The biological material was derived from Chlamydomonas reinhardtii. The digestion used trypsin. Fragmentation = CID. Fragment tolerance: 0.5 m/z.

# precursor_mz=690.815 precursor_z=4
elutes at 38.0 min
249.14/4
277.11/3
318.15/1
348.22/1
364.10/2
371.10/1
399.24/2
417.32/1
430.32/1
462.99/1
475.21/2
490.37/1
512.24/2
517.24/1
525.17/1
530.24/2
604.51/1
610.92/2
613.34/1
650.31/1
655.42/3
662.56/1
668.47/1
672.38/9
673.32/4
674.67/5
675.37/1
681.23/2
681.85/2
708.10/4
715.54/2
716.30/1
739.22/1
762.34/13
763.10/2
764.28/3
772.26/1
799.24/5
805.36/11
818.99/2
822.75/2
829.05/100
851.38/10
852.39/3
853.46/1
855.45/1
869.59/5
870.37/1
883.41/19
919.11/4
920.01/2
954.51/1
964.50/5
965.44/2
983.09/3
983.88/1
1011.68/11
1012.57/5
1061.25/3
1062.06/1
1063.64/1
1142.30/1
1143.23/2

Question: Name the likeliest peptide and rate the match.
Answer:
1. IYAEYVGGAVTC[Carbamidomethyl]DAHHMTEPQPEGK | 99%

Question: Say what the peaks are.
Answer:
- 249.14: a2
- 277.11: b2
- 655.42: y6
- 672.38: y12-H2O++
- 674.67: y19+++
- 762.34: y21+++
- 805.36: y22+++
- 829.05: y23+++
- 869.59: y15++
- 883.41: y24+++
- 919.11: y16++
- 983.09: y18++
- 1011.68: y19++
- 1061.25: y20++

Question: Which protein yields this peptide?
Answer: 3-oxoacyl-[acyl-carrier-protein] synthase (CHLRE_07g335300v5, A8JCK1), residues 300 to 324.

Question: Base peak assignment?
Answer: m/z 829.05 is due to y23+++, that is, the last 23 residues (AEYVGGAVTCDAHHMTEPQPEGK), charge 3+.